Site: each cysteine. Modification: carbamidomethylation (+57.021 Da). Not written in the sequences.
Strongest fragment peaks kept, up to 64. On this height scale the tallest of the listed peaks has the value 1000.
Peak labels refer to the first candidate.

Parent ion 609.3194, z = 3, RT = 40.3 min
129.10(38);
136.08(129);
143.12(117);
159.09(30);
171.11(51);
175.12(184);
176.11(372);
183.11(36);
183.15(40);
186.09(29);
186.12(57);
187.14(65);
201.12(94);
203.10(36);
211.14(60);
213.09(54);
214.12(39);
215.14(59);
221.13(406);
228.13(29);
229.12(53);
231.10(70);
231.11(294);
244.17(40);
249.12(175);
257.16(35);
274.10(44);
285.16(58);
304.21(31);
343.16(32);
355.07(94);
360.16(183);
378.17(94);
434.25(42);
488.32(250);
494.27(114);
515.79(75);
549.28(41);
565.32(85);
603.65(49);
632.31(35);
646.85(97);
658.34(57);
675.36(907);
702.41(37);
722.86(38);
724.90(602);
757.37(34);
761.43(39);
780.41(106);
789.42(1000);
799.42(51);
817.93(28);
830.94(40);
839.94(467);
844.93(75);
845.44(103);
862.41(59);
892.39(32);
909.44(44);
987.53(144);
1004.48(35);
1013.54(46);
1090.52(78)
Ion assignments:
175.12 y(1) +R
488.32 y(4) +TIV
702.41 y(6) +VD
515.79 y(9)++ +GRD
565.32 y(10)++ +V
646.85 y(11)++ +Y
675.36 y(12)++ +G
724.90 y(13)++ +V
789.42 y(14)++ +E
839.94 y(15)++ +T
249.12 b(2) +FT
378.17 b(3) +E
257.16 y(2)-NH3
1013.54 y(9)-NH3
780.41 y(14)-H2O++
830.94 y(15)-H2O++
231.11 b(2)-H2O
360.16 b(3)-H2O
221.13 a(2)
603.65 precursor-NH3+++
187.14 int. TI-CO
201.12 int. EV-CO
203.10 int. TE-CO
213.09 int. TE-H2O
215.14 int. TI
229.12 int. EV
231.10 int. TE
136.08 imm Y
Candidate peptides:
1. FTEVGYVGRDVDTIVR - very strong
Elemental formula: C81H128N22O26; Theoretical neutral mass: 1824.9370 Da; Mass error: -0.4 ppm; Matched intensity: 72%; Backbone bonds with an ion: 10 of 15; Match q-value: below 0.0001; Protein: ATP-dependent protease ATPase subunit HslU (hslU, Q0KF69); Location: 87-102; Observed mass: 1824.936 Da; Residues the ladder does not order: G8-D10, V11-D12, T13-V15
Likely interfering peptide: GLNVEVNDPELVDMRK (3+, m/z 609.98): b(2) 171.11, b(3) 285.16, y(3) 434.25, y(4) 549.28, y(6) 761.43, y(8) 987.53

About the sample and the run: Sample organism: Cupriavidus necator H16. Sample conditions: strain: H16 (DSM 428); genome: GCA_000009285.2; material: whole cells; setting: chemostat steady state; medium: minimal medium, ammonium limitation (fructose carbon source); dilution rate: 0.20 per hour. Peptides were produced with trypsin as the protease. Note that the data were acquired on Q Exactive HF with HCD fragmentation.